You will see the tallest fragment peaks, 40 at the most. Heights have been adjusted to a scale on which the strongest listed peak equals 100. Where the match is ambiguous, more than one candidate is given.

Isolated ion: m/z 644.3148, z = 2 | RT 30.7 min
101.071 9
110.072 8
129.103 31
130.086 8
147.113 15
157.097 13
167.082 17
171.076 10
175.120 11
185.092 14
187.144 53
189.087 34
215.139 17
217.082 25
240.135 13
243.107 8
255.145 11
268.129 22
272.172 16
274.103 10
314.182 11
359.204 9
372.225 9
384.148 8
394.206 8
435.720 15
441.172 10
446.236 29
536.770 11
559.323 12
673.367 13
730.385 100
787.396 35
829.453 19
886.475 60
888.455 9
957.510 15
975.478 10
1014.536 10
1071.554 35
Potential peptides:
#1 SEGGAGVGNISSPR, probable
Modified residues: none | Chemical formula: C51H86N18O21 | Precursor mass error: -5.0 ppm | Bond coverage: 12 of 13 | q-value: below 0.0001 | Protein: Lysine-specific demethylase 5 (Kdm5, Q9VMJ7) | Location: 1422-1435
Marked peaks:
175.120	y1 +R
272.172	y2 +P
359.204	y3 +S
446.236	y4 +S
559.323	y5 +I
673.367	y6 +N
730.385	y7 +G
829.453	y8 +V
886.475	y9 +G
957.510	y10 +A
1014.536	y11 +G
1071.554	y12 +G
217.082	b2 +SE
274.103	b3 +G
255.145	y2-NH3
384.148	b5-H2O
441.172	b6-H2O
189.087	a2
129.103	int(GV-CO)
157.097	int(GV)
167.082	int(SP-H2O)
185.092	int(SP)
243.107	int(GGAG)

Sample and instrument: Sampled organism(s): Drosophila melanogaster. Enzymatic digestion was performed using trypsin. Data were collected with HCD fragmentation on Q Exactive.